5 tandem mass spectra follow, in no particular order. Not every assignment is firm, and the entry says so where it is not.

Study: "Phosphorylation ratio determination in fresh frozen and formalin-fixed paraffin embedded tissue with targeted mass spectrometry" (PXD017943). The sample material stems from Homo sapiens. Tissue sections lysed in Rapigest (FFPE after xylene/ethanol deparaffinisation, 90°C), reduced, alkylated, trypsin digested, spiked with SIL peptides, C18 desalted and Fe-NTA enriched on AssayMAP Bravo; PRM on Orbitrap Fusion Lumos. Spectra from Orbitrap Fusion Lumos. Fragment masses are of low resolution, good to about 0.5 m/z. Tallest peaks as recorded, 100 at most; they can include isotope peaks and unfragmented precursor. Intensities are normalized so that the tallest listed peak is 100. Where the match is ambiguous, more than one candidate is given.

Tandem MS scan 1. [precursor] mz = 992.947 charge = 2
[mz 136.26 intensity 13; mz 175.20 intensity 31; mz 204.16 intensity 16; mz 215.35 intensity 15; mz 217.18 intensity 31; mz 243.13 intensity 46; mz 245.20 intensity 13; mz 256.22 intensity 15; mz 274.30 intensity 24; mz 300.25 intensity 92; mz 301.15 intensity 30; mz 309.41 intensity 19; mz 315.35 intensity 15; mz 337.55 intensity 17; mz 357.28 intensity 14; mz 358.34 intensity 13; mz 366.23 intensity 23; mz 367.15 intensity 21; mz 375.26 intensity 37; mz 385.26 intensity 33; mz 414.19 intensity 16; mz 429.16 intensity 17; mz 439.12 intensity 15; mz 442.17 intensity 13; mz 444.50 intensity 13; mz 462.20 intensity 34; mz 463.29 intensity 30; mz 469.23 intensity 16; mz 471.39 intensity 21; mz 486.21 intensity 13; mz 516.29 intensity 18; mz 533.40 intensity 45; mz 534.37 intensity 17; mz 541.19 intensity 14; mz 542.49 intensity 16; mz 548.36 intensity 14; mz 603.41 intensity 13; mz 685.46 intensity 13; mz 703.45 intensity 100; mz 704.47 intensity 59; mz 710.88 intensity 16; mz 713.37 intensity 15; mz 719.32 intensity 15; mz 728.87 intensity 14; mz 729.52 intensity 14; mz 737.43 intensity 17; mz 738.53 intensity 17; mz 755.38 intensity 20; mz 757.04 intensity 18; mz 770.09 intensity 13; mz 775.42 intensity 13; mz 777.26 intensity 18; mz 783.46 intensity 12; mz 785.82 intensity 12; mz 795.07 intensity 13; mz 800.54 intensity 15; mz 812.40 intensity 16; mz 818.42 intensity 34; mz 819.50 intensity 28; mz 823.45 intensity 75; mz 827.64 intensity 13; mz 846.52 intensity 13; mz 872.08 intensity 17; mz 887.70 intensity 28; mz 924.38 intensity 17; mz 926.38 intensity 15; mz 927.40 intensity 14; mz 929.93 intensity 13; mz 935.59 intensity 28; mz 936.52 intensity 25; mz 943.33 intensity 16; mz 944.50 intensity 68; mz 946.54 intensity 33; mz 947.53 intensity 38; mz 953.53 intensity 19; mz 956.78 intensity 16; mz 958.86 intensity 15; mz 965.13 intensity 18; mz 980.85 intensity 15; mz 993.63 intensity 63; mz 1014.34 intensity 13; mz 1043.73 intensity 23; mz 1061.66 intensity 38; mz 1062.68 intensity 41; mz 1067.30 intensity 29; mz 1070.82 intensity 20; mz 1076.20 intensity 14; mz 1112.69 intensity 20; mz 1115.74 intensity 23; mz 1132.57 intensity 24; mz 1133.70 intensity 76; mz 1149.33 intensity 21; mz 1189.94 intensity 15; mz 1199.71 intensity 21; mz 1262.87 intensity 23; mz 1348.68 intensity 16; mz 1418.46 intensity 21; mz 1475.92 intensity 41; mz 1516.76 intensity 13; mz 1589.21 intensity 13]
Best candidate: LEGLGS[Phospho]SEADQDGLASTVR (prob. 80%); alternatively LEGLGSS[Phospho]EADQDGLASTVR (prob. 15%)
Too few site-determining ions to place the modification firmly.
Ions assigned, assuming the first:
703.45,y7
300.25,b3
704.47,y7 13C
243.13,b2
533.40,y5
1061.66,y10
375.26,y3
462.20,y4
818.42,y8
385.26,a4
946.54,y9
175.20,y1
1132.57,y11
274.30,y2
755.38,b8-H3PO4
516.29,y5-NH3
872.08,y17 2+
924.38,b9
534.37,y5 13C
1348.68,y13
256.22,y2-H2O
357.28,y3-H2O
685.46,y7-H2O

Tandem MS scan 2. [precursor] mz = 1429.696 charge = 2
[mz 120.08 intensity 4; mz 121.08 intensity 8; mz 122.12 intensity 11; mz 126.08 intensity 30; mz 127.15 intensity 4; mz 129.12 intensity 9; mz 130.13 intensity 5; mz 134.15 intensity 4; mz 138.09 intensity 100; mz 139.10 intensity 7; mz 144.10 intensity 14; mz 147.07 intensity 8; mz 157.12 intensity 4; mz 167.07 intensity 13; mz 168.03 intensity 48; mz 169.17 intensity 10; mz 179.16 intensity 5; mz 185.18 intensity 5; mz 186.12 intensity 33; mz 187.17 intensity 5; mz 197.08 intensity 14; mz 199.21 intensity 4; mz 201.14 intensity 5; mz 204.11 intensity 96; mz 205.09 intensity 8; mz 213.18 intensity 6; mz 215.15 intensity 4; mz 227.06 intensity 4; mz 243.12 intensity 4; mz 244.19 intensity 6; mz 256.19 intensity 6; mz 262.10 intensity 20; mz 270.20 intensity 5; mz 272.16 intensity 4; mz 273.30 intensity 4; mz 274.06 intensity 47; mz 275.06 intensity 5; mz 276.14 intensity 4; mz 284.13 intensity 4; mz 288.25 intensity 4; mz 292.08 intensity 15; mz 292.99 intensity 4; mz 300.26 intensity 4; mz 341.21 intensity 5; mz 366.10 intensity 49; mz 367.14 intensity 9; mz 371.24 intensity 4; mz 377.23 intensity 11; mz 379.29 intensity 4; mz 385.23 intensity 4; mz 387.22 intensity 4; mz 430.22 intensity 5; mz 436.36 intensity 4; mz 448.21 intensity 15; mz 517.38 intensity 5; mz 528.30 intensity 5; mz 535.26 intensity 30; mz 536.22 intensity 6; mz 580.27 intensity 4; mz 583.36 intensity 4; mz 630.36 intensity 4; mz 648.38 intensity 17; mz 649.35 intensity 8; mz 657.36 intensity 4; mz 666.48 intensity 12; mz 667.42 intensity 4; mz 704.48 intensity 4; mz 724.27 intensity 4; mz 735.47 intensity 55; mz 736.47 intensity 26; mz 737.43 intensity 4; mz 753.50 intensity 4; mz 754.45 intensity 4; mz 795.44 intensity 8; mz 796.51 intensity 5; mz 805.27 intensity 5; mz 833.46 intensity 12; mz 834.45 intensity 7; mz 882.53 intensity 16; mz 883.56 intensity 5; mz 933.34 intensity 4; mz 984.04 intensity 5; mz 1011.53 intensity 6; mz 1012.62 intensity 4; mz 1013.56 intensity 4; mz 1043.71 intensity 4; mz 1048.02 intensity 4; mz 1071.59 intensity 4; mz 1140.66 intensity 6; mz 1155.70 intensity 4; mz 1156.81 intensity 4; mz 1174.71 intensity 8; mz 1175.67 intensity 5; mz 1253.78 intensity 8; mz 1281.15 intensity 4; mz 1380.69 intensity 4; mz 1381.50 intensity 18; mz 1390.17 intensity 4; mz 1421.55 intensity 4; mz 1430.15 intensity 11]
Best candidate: VLSPLRS[Phospho]PPLIGSESAYESFLSADDK (prob. 90%); alternatively VLSPLRSPPLIGSES[Phospho]AYESFLSADDK (prob. 5%)
Too few site-determining ions to place the modification firmly.
Molecular formula: C124H197N30O45P; Order not fixed by the main ion series: V1-L2, P4-R6, P8-L10, G12-A16
Ions assigned, assuming the first:
735.47,b7-H3PO4
535.26,y5
736.47,b7-H3PO4 13C
262.10,y2
648.38,y6
882.53,y8
448.21,y4
833.46,b7
666.48,b6
377.23,y3
129.12,y1-H2O
795.44,y7
147.07,y1
1174.71,y10
1253.78,b11
834.45,b7 13C
1140.66,b10
213.18,b2
244.19,y2-H2O
536.22,y5 13C
1011.53,y9
185.18,a2
1175.67,y10 13C
883.56,y8 13C
430.22,y4-H2O
796.51,y7 13C
120.08,F immonium
300.26,b3
667.42,b6 13C
1155.70,b11-H3PO4
1012.62,y9 13C
630.36,y6-H2O
1048.02,y20-H3PO4 2+
379.29,b4-H2O
272.16,a3

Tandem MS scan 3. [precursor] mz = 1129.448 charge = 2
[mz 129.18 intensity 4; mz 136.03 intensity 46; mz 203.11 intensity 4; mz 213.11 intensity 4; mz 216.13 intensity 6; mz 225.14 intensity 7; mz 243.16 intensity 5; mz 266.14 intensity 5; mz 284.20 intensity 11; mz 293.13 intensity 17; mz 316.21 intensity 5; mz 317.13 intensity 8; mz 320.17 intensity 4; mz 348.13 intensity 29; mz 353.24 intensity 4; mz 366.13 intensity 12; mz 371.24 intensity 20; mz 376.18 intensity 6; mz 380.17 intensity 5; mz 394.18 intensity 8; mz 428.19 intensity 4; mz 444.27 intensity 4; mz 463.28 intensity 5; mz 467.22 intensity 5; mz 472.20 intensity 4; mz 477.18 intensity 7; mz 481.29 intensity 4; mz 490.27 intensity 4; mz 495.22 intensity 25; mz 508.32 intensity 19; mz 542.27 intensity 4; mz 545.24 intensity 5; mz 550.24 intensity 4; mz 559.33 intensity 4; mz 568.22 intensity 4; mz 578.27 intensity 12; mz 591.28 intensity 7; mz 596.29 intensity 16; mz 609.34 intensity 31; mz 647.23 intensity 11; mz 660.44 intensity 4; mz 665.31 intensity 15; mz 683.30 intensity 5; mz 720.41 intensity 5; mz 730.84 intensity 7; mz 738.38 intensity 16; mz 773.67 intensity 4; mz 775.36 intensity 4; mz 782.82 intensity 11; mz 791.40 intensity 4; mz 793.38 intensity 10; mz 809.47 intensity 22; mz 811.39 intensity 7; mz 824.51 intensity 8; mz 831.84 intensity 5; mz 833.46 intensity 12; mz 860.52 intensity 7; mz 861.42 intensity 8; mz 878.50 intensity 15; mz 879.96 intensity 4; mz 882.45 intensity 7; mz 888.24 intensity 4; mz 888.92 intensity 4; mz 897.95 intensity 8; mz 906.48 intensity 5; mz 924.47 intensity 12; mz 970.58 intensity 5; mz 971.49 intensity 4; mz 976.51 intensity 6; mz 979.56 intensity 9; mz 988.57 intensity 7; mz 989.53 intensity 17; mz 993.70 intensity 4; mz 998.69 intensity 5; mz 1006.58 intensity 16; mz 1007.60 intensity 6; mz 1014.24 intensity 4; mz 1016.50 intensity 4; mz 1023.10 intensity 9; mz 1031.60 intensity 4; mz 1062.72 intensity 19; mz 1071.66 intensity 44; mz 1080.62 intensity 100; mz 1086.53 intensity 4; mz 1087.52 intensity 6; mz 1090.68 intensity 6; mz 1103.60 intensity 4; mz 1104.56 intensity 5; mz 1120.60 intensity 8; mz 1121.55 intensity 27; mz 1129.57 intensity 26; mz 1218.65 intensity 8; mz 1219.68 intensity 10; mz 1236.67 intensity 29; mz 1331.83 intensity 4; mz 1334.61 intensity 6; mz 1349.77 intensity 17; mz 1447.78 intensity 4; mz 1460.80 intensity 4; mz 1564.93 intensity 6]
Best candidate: DSYETSQLDDQS[Phospho]AETHSHK (prob. 99%)
Molecular formula: C88H133N26O42P; Order not fixed by the main ion series: H18-K19
Ions assigned:
1080.62,parent-H3PO4 2+
136.03,Y immonium
1071.66,y18 2+
609.34,y5
348.13,b3-H2O
1236.67,y11-H3PO4
1121.55,y10-H3PO4
495.22,b4
809.47,y7
371.24,y3
508.32,y4
1349.77,y12-H3PO4
596.29,b5
738.38,y6
1006.58,y9-H3PO4
878.50,y8-H3PO4
665.31,b6-H2O
578.27,b5-H2O
833.46,y15-H3PO4 2+
366.13,b3
924.47,b8
284.20,y2
782.82,y14-H3PO4 2+
793.38,b7-H2O
1219.68,y10
1023.10,y18-H3PO4 2+
979.56,y17-H3PO4 2+ or b17-NH3 2+
1120.60,parent-H2O 2+
897.95,y16-H3PO4 2+
591.28,y5-H2O
477.18,b4-H2O
811.39,b7
882.45,y15 2+
1334.61,y11
976.51,y8
1087.52,y9-NH3
683.30,b6
831.84,y14 2+
467.22,a4
266.14,y2-H2O
1104.56,y9
720.41,y6-H2O
906.48,b8-H2O
791.40,y7-H2O
203.11,b2
1086.53,y9-H2O
353.24,y3-H2O
129.18,y1-H2O
490.27,y4-H2O
1447.78,y12
568.22,a5

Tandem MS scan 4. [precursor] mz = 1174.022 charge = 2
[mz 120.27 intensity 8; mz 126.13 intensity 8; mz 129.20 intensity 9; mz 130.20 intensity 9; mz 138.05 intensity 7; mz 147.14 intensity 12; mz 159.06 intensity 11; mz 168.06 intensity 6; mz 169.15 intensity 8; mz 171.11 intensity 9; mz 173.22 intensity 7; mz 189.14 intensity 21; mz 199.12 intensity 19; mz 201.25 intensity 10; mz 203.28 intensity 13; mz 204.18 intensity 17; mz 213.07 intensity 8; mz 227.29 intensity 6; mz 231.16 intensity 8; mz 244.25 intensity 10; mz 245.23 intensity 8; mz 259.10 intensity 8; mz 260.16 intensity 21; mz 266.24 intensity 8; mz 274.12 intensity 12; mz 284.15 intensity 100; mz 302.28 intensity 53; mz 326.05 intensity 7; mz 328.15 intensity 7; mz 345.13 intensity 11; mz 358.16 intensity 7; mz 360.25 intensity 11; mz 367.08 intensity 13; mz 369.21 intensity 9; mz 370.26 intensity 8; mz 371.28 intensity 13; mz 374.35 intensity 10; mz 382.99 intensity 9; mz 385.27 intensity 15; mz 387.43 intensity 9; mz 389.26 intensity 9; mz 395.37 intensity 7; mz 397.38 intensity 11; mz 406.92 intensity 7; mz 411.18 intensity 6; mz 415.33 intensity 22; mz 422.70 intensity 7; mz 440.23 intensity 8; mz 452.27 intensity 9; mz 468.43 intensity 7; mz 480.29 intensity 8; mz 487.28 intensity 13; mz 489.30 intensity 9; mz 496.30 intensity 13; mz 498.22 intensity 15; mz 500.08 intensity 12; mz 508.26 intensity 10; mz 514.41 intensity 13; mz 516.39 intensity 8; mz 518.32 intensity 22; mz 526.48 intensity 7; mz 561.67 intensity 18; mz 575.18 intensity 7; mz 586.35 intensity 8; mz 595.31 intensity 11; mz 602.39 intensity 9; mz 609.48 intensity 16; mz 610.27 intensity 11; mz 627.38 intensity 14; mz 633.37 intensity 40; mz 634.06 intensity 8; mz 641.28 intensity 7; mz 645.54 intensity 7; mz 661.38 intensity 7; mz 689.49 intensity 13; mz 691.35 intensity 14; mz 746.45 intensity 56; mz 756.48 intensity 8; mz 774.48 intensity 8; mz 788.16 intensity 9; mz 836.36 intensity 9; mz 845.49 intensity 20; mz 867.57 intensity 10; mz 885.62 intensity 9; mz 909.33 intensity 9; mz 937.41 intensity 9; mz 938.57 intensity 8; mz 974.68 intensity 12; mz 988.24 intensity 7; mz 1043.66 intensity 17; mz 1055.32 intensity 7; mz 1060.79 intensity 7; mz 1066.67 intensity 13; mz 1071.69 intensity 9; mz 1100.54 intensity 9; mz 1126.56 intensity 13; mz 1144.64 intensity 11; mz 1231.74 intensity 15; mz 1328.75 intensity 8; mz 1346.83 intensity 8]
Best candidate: TSLITEEEDSTS[Phospho]EVLDEELK (prob. 70%); alternatively TSLITEEEDST[Phospho]SEVLDEELK (prob. 15%); alternatively TSLITEEEDS[Phospho]TSEVLDEELK (prob. 10%)
Too few site-determining ions to place the modification firmly.
Ions assigned, assuming the first:
284.15,b3-H2O
746.45,y6
302.28,b3
633.37,y5
415.33,b4
518.32,y4
260.16,y2
189.14,b2
845.49,y7
1043.66,y9-H3PO4
1231.74,y11-H3PO4
627.38,b6-H2O
371.28,y3-H2O
147.14,y1
974.68,y8 or y17-H3PO4 2+
1144.64,y10-H3PO4
397.38,b4-H2O
867.57,y15-H3PO4 2+
171.11,b2-H2O
389.26,y3
129.20,y1-H2O
516.39,b5
756.48,b7-H2O
774.48,b7
1346.83,y12-H3PO4
645.54,b6

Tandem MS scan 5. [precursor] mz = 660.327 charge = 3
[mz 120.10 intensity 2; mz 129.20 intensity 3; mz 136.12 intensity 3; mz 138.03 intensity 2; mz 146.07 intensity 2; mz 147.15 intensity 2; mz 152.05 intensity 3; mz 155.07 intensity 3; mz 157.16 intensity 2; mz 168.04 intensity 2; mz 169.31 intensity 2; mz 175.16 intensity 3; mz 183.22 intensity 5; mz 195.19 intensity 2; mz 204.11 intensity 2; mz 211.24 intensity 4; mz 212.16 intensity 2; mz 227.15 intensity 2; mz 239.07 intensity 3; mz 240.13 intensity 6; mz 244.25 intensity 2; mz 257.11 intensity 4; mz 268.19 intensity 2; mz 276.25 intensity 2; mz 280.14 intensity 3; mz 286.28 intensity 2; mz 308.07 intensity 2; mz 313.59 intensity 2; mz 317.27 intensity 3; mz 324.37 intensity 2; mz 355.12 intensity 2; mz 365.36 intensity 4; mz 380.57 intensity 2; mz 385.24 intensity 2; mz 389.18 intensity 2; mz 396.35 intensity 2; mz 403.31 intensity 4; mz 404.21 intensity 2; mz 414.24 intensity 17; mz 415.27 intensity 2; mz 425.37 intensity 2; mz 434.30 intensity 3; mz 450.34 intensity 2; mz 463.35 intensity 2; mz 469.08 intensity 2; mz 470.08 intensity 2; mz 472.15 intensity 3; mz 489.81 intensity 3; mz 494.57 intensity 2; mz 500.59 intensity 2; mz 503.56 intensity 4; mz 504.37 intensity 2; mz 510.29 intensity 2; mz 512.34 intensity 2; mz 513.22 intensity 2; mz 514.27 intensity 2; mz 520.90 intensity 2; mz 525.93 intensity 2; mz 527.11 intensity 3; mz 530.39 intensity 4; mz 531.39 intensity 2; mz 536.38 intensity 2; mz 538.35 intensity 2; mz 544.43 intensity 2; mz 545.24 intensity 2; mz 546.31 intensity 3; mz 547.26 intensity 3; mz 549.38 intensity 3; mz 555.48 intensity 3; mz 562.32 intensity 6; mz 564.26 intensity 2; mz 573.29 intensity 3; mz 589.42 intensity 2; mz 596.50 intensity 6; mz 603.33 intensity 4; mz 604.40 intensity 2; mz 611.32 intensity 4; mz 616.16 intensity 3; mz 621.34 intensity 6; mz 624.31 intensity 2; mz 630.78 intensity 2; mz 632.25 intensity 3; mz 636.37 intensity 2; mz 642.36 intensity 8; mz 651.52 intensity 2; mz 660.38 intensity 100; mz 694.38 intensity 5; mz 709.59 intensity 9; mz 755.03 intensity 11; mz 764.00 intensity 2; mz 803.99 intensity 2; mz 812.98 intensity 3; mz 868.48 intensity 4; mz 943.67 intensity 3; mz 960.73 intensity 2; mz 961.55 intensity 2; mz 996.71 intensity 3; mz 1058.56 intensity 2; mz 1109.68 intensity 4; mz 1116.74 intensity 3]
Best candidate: QQPPLGPS[Phospho]SSLLS[Phospho]LPGLK (prob. 50%); alternatively QQPPLGPSS[Phospho]SLLS[Phospho]LPGLK (prob. 25%); alternatively QQPPLGPSSS[Phospho]LLS[Phospho]LPGLK (prob. 20%)
Too few site-determining ions to place the modification firmly.
Ions assigned, assuming the first:
414.24,y4
709.59,y7-H3PO4
596.50,y6-H3PO4
240.13,b2-NH3
621.34,b6
694.38,y6
530.39,b10 2+
257.11,b2
603.33,b6-H2O
546.31,b5-H2O
317.27,y3
239.07,b2-H2O
564.26,b5
415.27,y4 13C
604.40,b6-H2O 13C